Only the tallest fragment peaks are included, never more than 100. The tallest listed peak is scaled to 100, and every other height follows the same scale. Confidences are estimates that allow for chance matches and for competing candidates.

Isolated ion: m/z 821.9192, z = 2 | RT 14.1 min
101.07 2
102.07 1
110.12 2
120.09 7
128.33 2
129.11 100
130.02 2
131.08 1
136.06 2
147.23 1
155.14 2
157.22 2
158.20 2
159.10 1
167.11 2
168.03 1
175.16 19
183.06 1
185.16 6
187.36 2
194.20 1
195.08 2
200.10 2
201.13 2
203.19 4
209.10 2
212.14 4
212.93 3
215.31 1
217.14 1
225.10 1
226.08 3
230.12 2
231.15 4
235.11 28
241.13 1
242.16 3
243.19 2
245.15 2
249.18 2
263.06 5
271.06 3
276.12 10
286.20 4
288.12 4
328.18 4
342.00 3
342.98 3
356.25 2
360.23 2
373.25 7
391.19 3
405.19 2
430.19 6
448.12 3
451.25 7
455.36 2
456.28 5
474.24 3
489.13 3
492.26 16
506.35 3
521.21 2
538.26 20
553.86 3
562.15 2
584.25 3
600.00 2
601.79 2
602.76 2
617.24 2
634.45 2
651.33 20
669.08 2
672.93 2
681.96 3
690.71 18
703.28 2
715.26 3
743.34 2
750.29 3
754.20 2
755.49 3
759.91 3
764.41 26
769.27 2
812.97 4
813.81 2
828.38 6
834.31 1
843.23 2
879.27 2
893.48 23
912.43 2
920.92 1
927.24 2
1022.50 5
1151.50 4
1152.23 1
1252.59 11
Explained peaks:
175.16 → y1 +R
288.12 → y2 +I
451.25 → y3 +Y
538.26 → y4 +S
651.33 → y5 +L
764.41 → y6 +L
893.48 → y7 +E
1022.50 → y8 +E
1151.50 → y9 +E
1252.59 → y10 +T
690.71 → y11^2 +K
263.06 → b2 +DF
391.19 → b3 +K
492.26 → b4 +T
750.29 → b6 +EE
271.06 → y2-NH3
521.21 → y4-NH3
373.25 → b3-H2O
474.24 → b4-H2O
235.11 → a2
812.97 → precursor-H2O^2
120.09 → imm F
136.06 → imm Y
Top candidate: DFKTEEELLSYIR (99%)
Modifications: none; Molecular formula: C74H115N17O25; Calculated mass: 1641.8250 Da; Mass error: -0.7 ppm; Bonds covered: 11 of 12; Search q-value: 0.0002

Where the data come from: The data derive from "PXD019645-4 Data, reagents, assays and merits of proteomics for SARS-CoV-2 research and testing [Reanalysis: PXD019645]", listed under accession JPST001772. Proteins were cut into peptides with trypsin. The instrument was Orbitrap Fusion Lumos. The fragment scans are low resolution (about ±0.5 m/z).